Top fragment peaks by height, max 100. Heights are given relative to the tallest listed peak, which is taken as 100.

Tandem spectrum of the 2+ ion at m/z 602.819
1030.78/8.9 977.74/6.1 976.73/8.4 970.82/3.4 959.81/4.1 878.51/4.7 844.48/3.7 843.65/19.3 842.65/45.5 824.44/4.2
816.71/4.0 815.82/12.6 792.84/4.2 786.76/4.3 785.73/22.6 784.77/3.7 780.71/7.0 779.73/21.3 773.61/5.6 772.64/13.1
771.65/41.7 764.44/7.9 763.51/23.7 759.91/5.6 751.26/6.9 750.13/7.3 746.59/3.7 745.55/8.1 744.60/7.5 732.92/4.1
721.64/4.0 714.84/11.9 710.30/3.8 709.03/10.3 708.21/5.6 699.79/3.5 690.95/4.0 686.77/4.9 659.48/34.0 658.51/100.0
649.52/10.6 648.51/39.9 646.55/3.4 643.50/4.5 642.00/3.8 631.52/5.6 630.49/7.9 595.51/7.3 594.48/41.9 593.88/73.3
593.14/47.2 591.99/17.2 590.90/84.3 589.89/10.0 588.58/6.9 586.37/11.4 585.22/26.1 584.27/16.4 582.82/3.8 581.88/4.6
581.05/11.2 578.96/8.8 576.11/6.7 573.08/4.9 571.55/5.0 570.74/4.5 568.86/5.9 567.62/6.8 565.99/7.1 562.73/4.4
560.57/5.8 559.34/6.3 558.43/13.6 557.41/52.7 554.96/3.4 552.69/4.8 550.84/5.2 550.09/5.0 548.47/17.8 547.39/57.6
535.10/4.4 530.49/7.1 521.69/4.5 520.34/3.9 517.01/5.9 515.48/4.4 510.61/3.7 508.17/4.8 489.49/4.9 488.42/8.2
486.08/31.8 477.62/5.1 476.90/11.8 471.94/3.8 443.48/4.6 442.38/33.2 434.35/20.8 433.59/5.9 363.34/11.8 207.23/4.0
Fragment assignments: 442.38 [y4]; 557.41 [y5]; 658.51 [y6]; 771.65 [y7]; 842.65 [y8]; 486.08 [y9^2+]; 363.34 [b3]; 434.35 [b4]; 547.39 [b5]; 648.51 [b6]; 763.51 [b7]; 1030.78 [b10]; 476.90 [y9-H2O^2+]; 530.49 [b5-NH3]; 630.49 [b6-H2O]; 745.55 [b7-H2O]; 207.23 [a2]; 593.88 [precursor-H2O^2+]; 443.48 [y4 M+1]; 548.47 [b5 M+1]; 558.43 [y5 M+1]; 649.52 [b6 M+1]; 659.48 [y6 M+1]; 746.59 [b7-H2O M+1]; 764.44 [b7 M+1]; 772.64 [y7 M+1]; 843.65 [y8 M+1]
Putative peptide: AYQALTDPVAR
Confidence: very strong
Modifications: none
Chemical formula: C53H85N15O17
Intensity explained: 52%
Bond coverage: 7 of 10
Measured neutral mass: 1203.623 Da
Order not shown by the fragments: A1-Y2, P8-A10

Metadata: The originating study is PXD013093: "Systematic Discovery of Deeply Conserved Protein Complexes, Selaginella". The biological material was derived from Selaginella moellendorffii. Protease for the digest: trypsin. Measured on Orbitrap Fusion Lumos. The fragment scans are low resolution (about ±0.5 m/z).